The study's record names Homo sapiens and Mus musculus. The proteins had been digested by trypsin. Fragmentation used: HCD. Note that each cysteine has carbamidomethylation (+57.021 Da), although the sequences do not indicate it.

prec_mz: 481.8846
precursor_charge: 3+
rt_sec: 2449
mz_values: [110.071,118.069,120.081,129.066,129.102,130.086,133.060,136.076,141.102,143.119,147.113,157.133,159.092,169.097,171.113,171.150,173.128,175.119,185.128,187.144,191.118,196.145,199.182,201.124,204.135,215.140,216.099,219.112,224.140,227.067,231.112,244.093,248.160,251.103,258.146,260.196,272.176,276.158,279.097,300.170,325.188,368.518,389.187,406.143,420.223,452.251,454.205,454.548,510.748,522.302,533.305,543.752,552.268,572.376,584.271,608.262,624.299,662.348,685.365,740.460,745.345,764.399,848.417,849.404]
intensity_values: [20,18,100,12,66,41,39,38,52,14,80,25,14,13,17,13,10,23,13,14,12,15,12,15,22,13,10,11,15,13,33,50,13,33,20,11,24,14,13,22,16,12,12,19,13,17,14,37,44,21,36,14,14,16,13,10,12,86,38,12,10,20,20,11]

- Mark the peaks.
  147.113 (y1 +K), 276.158 (y2 +E), 454.205 (y6^2), 510.748 (y7^2 +L), 584.271 (y8^2 +M[+15.9949]), 129.102 (y1-18), 130.086 (y1-17), 258.146 (y2-18), 552.268 (y8-64^2), 406.143 (b3-18), 120.081 (F immonium), 159.092 (W immonium)

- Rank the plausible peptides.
  EFM[+15.9949]LCRWEEK [99%]

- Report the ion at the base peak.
  The m/z 120.081 peak is F immonium, meaning the immonium ion of phenylalanine.

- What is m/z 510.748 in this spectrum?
  The peak at m/z 510.748 comes from y7^2, that is, the last 7 residues (LCRWEEK), charge 2+.

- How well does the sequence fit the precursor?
  The m/z should be 481.8847 in theory, so the error is -0.2 ppm.

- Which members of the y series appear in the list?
  y1, y2, y6, y7 and y8.